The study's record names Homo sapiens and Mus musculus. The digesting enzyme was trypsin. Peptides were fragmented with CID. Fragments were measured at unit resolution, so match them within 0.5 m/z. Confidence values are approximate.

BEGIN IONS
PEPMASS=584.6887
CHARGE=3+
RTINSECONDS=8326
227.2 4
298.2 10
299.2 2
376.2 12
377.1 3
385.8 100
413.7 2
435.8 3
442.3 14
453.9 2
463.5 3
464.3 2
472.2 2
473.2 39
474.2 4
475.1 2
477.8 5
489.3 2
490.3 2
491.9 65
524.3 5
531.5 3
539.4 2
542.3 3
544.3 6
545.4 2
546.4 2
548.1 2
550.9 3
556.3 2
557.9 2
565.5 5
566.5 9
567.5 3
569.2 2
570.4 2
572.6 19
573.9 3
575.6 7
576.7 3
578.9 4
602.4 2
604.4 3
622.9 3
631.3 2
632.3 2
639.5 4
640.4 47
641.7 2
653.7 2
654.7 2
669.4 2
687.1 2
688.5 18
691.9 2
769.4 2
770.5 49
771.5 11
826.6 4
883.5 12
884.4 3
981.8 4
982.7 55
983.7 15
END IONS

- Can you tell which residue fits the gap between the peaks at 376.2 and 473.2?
  The gap equals 97.0 and corresponds to proline (P), which has a residue mass of 97.1.

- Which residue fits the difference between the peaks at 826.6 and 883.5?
  The gap comes to 56.9. The residue that fits is glycine (G), residue mass 57.0.

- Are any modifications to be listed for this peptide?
  Yes, list a TMT 6/10/11-plex tag on the N-terminus, carbamidomethylation on C3 and a TMT 6/10/11-plex tag on K12.

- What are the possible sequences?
  (+229.16)-IIC(+57.02)PIGVPEAPK(+229.16)
Est. probability: 99%
Other possibilities: nothing close

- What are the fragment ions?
  376.2: y1
473.2: y2
544.3: y3
770.5: y5
385.8: y5++
826.6: b5
883.5: b6
442.3: b6++
982.7: b7
491.9: b7++
640.4: b10++
377.1: y1 M+1
474.2: y2 M+1
545.4: y3 M+1
771.5: y5 M+1
884.4: b6 M+1
983.7: b7 M+1

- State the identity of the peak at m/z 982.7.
  m/z 982.7 is identified as b7, representing the first 7 residues (IICPIGV), charge 1+.